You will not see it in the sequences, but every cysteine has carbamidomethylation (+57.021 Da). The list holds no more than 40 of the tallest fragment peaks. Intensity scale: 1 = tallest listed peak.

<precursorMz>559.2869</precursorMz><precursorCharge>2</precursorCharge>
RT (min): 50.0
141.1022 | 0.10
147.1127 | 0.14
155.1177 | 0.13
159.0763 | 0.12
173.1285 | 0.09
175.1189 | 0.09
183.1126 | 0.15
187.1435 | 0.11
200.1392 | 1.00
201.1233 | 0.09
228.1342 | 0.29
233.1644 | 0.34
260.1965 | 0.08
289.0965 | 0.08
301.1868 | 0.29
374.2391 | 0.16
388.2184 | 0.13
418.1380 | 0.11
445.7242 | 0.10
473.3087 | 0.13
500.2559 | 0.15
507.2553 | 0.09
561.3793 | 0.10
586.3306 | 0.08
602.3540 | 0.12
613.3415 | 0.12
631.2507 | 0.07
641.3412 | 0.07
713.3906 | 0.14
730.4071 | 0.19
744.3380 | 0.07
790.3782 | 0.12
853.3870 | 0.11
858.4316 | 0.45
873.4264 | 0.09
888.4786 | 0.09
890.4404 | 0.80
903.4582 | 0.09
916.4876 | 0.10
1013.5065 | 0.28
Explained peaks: y1 +K (147.1127) | y2 +I (260.1965) | y3 +N (374.2391) | y4 +V (473.3087) | y5 +Q[Deamidated] (602.3540) | y6 +Q (730.4071) | y7 +C (890.4404) | y7^2 (445.7242) | b2 +NI (228.1342) | b6 (744.3380) | a2 (200.1392) | internal CQ (289.0965) | internal CQQ[Deamidated] (418.1380)
Rank 1: NICQQ[Deamidated]VNIK, probability 98%
Bond coverage: 7 of 8
Source protein: Eukaryotic translation initiation factor 3 subunit A (EIF3A, Q14152)
Residues: 76-84
Taxon: Homo sapiens
Neutral mass: 1116.559 Da

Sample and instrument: organism=Homo sapiens. Experimental condition: strain: NB4; material: cells; medium: RPMI-1640; method: label-free nanoLC-MS/MS, Q Exactive, Top10 HCD. Enzyme: trypsin. Fragmentation was carried out by HCD.